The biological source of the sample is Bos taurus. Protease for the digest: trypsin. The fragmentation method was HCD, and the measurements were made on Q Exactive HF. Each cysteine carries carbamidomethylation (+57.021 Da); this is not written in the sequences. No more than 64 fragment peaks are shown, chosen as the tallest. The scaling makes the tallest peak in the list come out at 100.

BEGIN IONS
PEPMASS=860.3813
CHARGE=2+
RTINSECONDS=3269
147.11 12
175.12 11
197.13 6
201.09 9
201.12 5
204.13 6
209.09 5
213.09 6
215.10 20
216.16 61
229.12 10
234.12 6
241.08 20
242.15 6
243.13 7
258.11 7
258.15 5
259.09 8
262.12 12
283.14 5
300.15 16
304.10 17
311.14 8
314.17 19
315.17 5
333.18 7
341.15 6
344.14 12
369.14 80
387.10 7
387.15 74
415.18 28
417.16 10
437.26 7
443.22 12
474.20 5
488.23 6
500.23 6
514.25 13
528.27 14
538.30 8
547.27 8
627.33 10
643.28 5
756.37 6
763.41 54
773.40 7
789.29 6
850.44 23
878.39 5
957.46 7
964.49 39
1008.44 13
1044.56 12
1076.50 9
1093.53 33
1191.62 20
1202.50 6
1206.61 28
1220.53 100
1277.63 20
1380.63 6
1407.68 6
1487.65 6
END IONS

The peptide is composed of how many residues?
It has 15 residues.

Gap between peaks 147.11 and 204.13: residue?
It works out to 57.02, which fits glycine (G) (residue mass 57.02).

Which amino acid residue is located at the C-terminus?
It is lysine (K).

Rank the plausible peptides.
EEQIPDGMCIDVEGK [99%]

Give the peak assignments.
147.11 y1, 204.13 y2, 241.08 b2-H2O, 259.09 b2, 315.17 y3-H2O, 333.18 y3, 344.14 internal-DVE, 369.14 b3-H2O, 387.15 b3, 500.23 b4, 547.27 y5, 1008.44 y9, 1202.50 y11-H2O, 1220.53 y11

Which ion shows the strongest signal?
m/z 1220.53 is due to y11, that is, the last 11 residues (PDGMCIDVEGK), charge 1+.